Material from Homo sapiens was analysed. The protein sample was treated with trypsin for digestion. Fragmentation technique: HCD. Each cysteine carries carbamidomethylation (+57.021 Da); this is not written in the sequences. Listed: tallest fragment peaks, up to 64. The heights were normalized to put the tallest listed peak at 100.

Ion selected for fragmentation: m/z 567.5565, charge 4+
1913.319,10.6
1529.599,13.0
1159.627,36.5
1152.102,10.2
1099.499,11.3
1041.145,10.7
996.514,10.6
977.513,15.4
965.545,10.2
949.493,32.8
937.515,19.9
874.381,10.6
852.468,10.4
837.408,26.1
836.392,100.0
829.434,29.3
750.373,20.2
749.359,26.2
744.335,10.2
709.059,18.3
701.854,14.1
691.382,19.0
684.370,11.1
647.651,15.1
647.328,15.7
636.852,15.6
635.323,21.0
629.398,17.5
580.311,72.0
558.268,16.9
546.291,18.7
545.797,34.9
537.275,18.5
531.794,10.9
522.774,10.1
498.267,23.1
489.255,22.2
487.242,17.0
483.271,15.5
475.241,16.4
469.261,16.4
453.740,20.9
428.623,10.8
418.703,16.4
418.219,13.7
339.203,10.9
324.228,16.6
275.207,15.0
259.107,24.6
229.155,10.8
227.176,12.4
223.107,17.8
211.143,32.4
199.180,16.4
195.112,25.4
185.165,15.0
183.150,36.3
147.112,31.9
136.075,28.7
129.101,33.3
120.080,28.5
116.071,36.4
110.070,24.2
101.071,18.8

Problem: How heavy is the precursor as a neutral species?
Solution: Neutral mass = 4 × (m/z − 1.00728) = 2266.197 Da.

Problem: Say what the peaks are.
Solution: 147.112 [y1 +K] | 275.207 [y2 +K] | 635.323 [y5 +AEC] | 749.359 [y6 +N] | 836.392 [y7 +S] | 418.703 [y7^2] | 949.493 [y8 +L] | 475.241 [y8^2] | 531.794 [y9^2 +L] | 1159.627 [y10 +P] | 580.311 [y10^2] | 636.852 [y11^2 +L] | 498.267 [b9^2] | 852.468 [b16^2] | 129.101 [y1-18] | 418.219 [y3-17] | 522.774 [y9-18^2] | 223.107 [b2-18] | 453.740 [b8-18^2] | 977.513 [b9-18] | 489.255 [b9-18^2] | 545.797 [b10-18^2] | 546.291 [b10-17^2] | 116.071 [a1] | 183.150 [internal LP-28] | 199.180 [internal LL-28] | 211.143 [internal LP] | 227.176 [internal LL] | 324.228 [internal LPL] | 101.071 [imm. Q]

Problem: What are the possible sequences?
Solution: (ac)-TPDKLQQAALPLLSNAECKK (prob. 99%)

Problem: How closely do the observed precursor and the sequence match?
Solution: Against the calculated m/z of 567.5571, the error is -1.0 ppm.